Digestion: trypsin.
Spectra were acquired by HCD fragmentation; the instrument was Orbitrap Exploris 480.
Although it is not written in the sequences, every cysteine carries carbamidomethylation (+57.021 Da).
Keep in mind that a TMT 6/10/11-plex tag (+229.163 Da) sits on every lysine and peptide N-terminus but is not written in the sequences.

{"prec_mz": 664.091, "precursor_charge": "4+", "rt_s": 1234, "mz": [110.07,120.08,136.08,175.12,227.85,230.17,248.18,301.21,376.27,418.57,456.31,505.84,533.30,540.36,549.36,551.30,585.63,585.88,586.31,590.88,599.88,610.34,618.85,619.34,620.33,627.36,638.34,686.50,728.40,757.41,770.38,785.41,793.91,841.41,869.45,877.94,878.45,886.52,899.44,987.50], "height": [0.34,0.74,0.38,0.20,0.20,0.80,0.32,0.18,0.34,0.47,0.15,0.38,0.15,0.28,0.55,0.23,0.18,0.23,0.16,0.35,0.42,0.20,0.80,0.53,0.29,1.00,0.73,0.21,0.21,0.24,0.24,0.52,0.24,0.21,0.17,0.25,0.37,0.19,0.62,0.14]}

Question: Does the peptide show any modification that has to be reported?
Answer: No.

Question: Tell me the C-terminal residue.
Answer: Lysine, written K.

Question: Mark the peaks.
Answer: y1 (376.27) | y5 (886.52) | y8^2 (627.36) | y8^3 (418.57) | y11^2 (793.91) | y13^2 (877.94) | y13^3 (585.63) | b1 (301.21) | b3 (551.30) | b4 (638.34) | b5 (785.41) | b6 (899.44) | y8-NH3^2 (618.85) | y13-NH3^2 (869.45) | b3-H2O (533.30) | b4-H2O (620.33) | a4 (610.34) | a5 (757.41) | imm(F) (120.08) | imm(Y) (136.08) | tag ion (230.17) | y13^2+i (878.45)

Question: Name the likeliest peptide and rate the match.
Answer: AYSSFNPAMSDPNRPPCRK (prob. 99%)

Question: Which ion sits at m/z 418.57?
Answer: The annotation at m/z 418.57 is y8^3, which stands for the last 8 residues (PNRPPCRK), charge 3+.

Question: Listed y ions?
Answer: y1, y5, y8, y11 and y13.

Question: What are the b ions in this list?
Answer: b1, b3, b4, b5 and b6.

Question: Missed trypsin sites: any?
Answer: Missed sites: 1, after R18.